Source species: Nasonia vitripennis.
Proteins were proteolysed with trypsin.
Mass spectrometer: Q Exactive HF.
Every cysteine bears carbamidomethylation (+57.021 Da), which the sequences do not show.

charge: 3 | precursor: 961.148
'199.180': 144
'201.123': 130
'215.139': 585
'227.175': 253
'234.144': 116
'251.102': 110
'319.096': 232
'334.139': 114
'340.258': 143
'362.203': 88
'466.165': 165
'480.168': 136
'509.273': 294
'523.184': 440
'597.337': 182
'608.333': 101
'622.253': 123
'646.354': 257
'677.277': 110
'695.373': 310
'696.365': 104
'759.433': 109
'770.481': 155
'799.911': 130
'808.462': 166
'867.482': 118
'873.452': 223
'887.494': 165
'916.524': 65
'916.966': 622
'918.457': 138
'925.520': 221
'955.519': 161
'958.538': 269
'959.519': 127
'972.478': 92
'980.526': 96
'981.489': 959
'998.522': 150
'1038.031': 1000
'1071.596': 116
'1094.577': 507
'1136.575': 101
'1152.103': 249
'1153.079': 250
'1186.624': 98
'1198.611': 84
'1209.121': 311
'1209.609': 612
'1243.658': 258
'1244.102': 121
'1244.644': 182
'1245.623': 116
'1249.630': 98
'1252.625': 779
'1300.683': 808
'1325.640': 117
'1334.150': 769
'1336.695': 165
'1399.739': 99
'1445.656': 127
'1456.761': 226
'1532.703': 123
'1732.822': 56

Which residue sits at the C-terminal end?
Residue: arginine (R).

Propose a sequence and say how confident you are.
1) TLYSNDLLESFMSAIRDQSLPPLDR [99%]

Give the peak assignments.
199.180 internal LL-28; 201.123 internal SL; 215.139 b(2); 227.175 internal LL; 251.102 internal YS; 480.168 internal YSND; 597.337 y(5); 646.354 y(11)-18(2+); 677.277 b(6)-17; 799.911 y(14)(2+); 873.452 y(15)(2+); 916.966 y(16)(2+); 925.520 y(8); 972.478 y(17)-18(2+); 981.489 y(17)(2+); 1038.031 y(18)(2+); 1094.577 y(19)(2+); 1152.103 y(20)(2+); 1209.121 y(21)(2+); 1244.102 y(22)-17(2+); 1252.625 y(22)(2+); 1325.640 y(23)-17(2+); 1334.150 y(23)(2+)

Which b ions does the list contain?
b2.

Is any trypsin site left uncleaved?
1 found, after R16.

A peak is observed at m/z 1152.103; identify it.
It is y(20)(2+) at m/z 1152.103: the last 20 residues (DLLESFMSAIRDQSLPPLDR), charge 2+.

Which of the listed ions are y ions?
y5, y8, y14, y15, y16, y17, y18, y19, y20, y21, y22 and y23.